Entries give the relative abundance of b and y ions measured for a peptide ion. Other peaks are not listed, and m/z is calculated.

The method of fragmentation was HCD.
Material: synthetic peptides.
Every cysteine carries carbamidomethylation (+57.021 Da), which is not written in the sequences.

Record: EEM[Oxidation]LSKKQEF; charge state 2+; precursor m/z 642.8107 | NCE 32
166.086|58 (y1+)
259.092|50 (b2+)
295.129|12 (y2+)
406.128|53 (b3+)
423.187|17 (y3+)
495.750|16 (b8++)
513.768|63 (y8++)
551.282|78 (y4+)
560.271|51 (b9++)
578.289|32 (y9++)
679.377|47 (y5+)
766.409|100 (y6+)
862.434|26 (b7+)
879.493|64 (y7+)
990.492|19 (b8+)
1026.529|35 (y8+)

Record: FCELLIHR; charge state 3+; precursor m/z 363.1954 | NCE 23
156.593|7 (y2++)
175.119|16 (y1+)
213.135|13 (y3++)
269.677|10 (y4++)
308.106|19 (b2+)
312.178|78 (y2+)
326.219|10 (y5++)
390.740|22 (y6++)
425.262|73 (y3+)
437.149|23 (b3+)
470.755|100 (y7++)
538.346|40 (y4+)
550.233|27 (b4+)
651.430|27 (y5+)
663.317|8 (b5+)
780.473|3 (y6+)

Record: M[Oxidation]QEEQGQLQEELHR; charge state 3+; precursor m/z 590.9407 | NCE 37
156.593|3 (y2++)
175.119|59 (y1+)
213.135|3 (y3++)
276.101|35 (b2+)
277.656|1 (y4++)
312.178|41 (y2+)
342.177|1 (y5++)
405.144|27 (b3+)
406.206|4 (y6++)
425.262|40 (y3+)
462.749|7 (y7++)
526.778|1 (y8++)
534.186|29 (b4+)
554.305|53 (y4+)
662.245|14 (b5+)
683.347|100 (y5+)
683.839|1 (y11++)
719.266|10 (b6+)
811.406|80 (y6+)
847.325|9 (b7+)
924.490|45 (y7+)
960.409|1 (b8+)
1052.548|4 (y8+)
1109.570|13 (y9+)
1237.628|2 (y10+)
1366.671|1 (y11+)